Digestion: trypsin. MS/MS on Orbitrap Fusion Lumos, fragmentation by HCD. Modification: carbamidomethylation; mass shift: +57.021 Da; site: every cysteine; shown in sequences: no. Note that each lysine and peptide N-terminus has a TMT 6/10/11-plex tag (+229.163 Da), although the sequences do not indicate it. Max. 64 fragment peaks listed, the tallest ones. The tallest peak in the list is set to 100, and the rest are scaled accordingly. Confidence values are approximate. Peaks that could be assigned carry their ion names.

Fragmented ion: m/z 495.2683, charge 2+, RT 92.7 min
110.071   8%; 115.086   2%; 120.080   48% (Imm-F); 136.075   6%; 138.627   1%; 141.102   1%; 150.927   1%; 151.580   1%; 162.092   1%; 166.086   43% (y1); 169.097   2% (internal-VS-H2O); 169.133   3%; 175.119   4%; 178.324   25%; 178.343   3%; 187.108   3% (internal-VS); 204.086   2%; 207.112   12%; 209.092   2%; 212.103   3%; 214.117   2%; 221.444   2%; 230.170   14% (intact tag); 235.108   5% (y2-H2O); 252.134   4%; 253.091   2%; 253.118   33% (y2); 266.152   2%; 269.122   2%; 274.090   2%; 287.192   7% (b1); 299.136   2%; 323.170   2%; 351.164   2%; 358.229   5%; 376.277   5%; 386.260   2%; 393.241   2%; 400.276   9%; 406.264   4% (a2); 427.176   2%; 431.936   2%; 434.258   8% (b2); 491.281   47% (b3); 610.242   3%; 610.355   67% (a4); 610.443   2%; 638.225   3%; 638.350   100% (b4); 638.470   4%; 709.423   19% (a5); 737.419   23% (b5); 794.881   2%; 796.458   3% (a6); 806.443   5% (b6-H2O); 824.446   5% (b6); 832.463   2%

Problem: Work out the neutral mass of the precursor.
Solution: 988.522 Da, calculated as (m/z − 1.00728) × 2.

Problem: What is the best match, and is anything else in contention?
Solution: GFGFVSF, 0.98

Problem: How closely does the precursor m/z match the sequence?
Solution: Calculated m/z 495.2683 implies an error of -0.1 ppm.

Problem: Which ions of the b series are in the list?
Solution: b1, b2, b3, b4, b5 and b6.